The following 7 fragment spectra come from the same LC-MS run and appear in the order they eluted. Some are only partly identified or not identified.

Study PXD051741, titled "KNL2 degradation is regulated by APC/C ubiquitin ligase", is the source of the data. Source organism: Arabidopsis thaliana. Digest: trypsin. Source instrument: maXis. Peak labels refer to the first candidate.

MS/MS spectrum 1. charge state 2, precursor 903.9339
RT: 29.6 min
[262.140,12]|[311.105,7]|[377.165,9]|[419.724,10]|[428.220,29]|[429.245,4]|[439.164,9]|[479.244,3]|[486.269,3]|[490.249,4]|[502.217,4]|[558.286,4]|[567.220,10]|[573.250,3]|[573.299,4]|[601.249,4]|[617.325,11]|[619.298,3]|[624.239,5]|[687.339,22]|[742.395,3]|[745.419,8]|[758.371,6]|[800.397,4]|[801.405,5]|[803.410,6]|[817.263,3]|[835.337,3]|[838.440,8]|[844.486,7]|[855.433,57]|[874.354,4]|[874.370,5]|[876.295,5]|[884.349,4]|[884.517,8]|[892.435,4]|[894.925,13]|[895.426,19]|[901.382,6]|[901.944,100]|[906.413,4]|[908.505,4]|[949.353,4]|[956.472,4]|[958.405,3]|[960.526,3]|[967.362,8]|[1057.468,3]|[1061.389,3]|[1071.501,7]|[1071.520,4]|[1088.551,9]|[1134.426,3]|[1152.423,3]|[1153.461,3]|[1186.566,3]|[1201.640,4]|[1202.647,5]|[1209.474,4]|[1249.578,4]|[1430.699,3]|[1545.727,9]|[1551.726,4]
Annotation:
| m/z | ion |
|---|---|
| 262.140 | y2 +DK |
| 377.165 | y3 +N[+0.9840] |
| 490.249 | y4 +I |
| 619.298 | y5 +E |
| 803.410 | y7 +IA |
| 1249.578 | y11 |
| 558.286 | b5 |
| 1430.699 | b13 |
| 1545.727 | b14 +N[+0.9840] |
| 894.925 | precursor-H2O^2 |
| 895.426 | precursor-NH3^2 |
Proposed sequence: EKSNVTETDIAEIN[+0.9840]DK [fair, 65%]; or other [speculative, 35%]

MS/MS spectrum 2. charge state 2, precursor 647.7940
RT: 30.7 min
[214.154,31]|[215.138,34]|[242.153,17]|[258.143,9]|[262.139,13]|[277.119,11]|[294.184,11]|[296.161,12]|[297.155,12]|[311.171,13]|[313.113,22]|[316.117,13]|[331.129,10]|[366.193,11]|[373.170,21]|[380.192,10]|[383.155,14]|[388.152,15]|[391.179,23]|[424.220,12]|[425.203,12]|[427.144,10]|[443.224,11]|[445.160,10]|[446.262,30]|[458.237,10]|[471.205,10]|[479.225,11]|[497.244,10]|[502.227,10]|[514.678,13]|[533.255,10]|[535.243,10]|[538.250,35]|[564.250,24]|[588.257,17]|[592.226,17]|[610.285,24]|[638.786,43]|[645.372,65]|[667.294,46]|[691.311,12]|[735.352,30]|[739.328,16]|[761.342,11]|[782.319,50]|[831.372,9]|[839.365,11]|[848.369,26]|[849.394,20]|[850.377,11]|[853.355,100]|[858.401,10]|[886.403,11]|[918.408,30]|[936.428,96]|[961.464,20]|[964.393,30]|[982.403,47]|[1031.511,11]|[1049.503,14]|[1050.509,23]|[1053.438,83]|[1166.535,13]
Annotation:
| m/z | ion |
|---|---|
| 262.139 | y2 +DK |
| 391.179 | y3 +E |
| 538.250 | y4 +F |
| 667.294 | y5 +E |
| 782.319 | y6 +D |
| 853.355 | y7 +A |
| 982.403 | y8 +E |
| 1053.438 | y9 +A |
| 1166.535 | y10 +L |
| 242.153 | b2 +QL |
| 373.170 | y3-H2O |
| 383.155 | y6-NH3^2 |
| 964.393 | y8-H2O |
| 296.161 | b3-NH3 |
| 424.220 | b4-H2O |
| 425.203 | b4-NH3 |
| 610.285 | b6-H2O |
| 739.328 | b7-H2O |
| 886.403 | b8-H2O |
| 214.154 | a2 |
| 638.786 | precursor-H2O^2 |
| 277.119 | int(EF) |
| 316.117 | int(EAD) |
| 445.160 | int(EADE) |
Proposed sequence: QLAEADEFEDK [firm, 99%]
Mods: none
Specificity: one end was not made by the enzyme
Residues the ladder does not order: D10-K11

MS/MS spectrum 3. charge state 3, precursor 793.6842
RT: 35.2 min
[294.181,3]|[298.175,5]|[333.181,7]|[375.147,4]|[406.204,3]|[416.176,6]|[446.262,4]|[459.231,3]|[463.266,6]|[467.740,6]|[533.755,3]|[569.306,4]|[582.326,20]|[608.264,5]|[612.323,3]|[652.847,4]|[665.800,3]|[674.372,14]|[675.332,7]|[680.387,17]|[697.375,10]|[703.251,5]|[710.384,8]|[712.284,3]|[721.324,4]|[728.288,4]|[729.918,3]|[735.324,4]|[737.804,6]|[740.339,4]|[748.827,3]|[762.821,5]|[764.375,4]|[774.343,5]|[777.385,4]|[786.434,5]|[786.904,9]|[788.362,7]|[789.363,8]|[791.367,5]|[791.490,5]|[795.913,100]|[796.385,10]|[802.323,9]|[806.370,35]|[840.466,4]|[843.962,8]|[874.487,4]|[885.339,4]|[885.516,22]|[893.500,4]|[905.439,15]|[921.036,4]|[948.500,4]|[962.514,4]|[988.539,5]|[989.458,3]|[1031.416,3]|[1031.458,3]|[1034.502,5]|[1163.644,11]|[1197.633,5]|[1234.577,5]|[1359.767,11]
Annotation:
| m/z | ion |
|---|---|
| 333.181 | y3 +GEK |
| 446.262 | y4 +I |
| 675.332 | y6 +ND |
| 806.370 | y7 +M |
| 905.439 | y8 +V |
| 1234.577 | y11 +SNQ |
| 789.363 | y14^2 +TQN |
| 416.176 | b4 |
| 703.251 | b7 +N[+0.9840]GD |
| 802.323 | b8 +V |
| 1031.416 | b10 +TQ |
| 788.362 | y7-H2O |
| 665.800 | y12-H2O^2 |
Proposed sequence: TAENN[+0.9840]GDVTQNSNQVMNDIGEK [good, 85%]; or other [speculative, 15%]
Mods: deamidation on N5
Residues the ladder does not order: T1-N4, N5-D7, T9-Q10, S12-Q14, N17-D18, G20-K22

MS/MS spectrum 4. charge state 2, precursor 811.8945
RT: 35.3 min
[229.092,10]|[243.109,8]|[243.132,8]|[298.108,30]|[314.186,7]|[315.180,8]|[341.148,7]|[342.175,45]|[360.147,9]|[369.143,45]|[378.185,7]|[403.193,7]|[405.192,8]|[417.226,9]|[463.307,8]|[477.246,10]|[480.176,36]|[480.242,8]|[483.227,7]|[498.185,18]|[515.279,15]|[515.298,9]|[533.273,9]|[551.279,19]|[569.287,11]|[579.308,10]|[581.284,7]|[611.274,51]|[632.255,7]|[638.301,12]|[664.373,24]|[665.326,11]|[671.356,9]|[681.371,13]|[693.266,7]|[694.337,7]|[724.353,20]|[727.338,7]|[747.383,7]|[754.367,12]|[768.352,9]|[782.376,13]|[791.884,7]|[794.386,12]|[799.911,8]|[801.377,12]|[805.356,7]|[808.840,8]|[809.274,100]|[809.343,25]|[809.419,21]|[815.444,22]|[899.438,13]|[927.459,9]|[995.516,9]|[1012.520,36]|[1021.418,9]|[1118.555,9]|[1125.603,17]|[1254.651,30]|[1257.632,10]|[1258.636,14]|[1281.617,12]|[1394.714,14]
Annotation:
| m/z | ion |
|---|---|
| 298.108 | y2 +C[+47.9847]K |
| 369.143 | y3 +A |
| 498.185 | y4 +E |
| 611.274 | y5 +L |
| 724.353 | y6 +L |
| 1118.555 | y10 |
| 1281.617 | y11 +Y |
| 1394.714 | y12 +I |
| 229.092 | b2 +NN |
| 342.175 | b3 +I |
| 899.438 | b8 |
| 1012.520 | b9 +L |
| 1125.603 | b10 +L |
| 1254.651 | b11 +E |
| 480.176 | y4-H2O |
| 314.186 | a3 |
Proposed sequence: NNIYGTHVLLEAC[+47.9847]K [speculative, 35%]; or other [fair, 65%]

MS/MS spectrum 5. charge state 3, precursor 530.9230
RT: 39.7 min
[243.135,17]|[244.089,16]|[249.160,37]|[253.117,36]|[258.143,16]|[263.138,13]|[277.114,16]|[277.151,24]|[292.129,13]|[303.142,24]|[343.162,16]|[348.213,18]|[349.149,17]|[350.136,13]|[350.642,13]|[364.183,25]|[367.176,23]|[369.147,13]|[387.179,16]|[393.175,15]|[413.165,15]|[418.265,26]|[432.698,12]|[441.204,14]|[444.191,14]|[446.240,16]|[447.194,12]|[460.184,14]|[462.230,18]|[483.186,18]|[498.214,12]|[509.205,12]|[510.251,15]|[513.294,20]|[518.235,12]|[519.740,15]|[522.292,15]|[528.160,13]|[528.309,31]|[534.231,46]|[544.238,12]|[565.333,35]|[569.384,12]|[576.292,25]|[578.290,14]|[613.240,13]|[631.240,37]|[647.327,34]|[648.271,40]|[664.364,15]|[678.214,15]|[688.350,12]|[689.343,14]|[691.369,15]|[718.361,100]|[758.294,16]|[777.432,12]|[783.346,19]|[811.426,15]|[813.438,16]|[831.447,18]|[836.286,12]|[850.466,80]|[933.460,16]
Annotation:
| m/z | ion |
|---|---|
| 576.292 | y4 |
| 647.327 | y5 +A |
| 718.361 | y6 +A |
| 831.447 | y7 +I |
| 393.175 | b4 |
| 758.294 | b7 +SDY |
Proposed sequence: SFSASDYIAAQC[+57.0215]LR as its M+2 isotope [fair, 70%]; or other [speculative, 30%]

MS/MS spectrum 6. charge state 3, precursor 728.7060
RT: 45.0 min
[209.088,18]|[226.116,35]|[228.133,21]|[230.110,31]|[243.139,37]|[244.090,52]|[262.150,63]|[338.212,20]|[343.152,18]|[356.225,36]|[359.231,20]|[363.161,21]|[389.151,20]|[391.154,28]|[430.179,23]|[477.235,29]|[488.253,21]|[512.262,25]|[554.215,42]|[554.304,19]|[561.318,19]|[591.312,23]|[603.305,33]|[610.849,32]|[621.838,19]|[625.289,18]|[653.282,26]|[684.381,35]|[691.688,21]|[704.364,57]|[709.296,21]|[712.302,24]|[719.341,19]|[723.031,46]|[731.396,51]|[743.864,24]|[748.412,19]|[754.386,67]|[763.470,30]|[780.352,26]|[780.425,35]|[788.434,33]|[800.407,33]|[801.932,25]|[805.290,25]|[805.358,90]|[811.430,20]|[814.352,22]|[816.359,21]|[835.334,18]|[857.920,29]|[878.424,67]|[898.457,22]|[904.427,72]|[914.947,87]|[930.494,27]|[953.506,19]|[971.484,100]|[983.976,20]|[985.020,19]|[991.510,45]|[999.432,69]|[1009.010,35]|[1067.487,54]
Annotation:
| m/z | ion |
|---|---|
| 359.231 | y3 +LAR |
| 603.305 | y5 +ED |
| 731.396 | y6 +K |
| 930.494 | y8 +QA |
| 621.838 | y11^2 +ALQ |
| 743.864 | y13^2 +ED |
| 800.407 | y14^2 +L |
| 857.920 | y15^2 +D |
| 914.947 | y16^2 +N |
| 971.484 | y17^2 +L |
| 243.139 | b2 +NK |
| 356.225 | b3 +L |
| 226.116 | b2-NH3 |
| 338.212 | b3-H2O |
| 904.427 | b16-H2O^2 |
| 723.031 | precursor-NH3^3 |
Proposed sequence: NKLNDLEDALQQAKEDLAR [good, 90%]
Mods: none
Residues the ladder does not order: N1-K2, E7-D8, A9-Q11, Q12-A13, E15-D16, L17-R19

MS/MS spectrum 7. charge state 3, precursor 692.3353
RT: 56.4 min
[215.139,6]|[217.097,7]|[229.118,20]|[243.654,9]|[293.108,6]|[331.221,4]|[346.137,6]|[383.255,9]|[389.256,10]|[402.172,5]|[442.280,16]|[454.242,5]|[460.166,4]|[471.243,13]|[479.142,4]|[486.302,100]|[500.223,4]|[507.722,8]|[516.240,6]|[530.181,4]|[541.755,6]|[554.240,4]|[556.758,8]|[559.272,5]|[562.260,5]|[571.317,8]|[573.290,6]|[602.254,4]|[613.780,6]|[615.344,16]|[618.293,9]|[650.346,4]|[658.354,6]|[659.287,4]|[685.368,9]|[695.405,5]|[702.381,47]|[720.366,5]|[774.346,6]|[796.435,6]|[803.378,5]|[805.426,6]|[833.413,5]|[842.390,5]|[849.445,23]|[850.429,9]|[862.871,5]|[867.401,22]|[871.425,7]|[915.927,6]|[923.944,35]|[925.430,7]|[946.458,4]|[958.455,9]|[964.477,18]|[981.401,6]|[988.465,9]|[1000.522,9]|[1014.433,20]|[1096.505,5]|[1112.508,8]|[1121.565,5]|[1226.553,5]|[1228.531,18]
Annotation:
| m/z | ion |
|---|---|
| 486.302 | y4 |
| 243.654 | y4^2 |
| 615.344 | y5 +E |
| 702.381 | y6 +S |
| 849.445 | y7 +F |
| 964.477 | y8 +D |
| 618.293 | y11^2 +DGV |
| 867.401 | y15^2 |
| 923.944 | y16^2 +I |
| 988.465 | y17^2 +E |
| 229.118 | b2 +VE |
| 1226.553 | b11 |
| 946.458 | y8-H2O |
| 215.139 | int(LT) |
Proposed sequence: VEIESLFDGVDFSEPLTR plus a sodium ion in place of a proton (+21.982 Da), site not determined [good, 90%]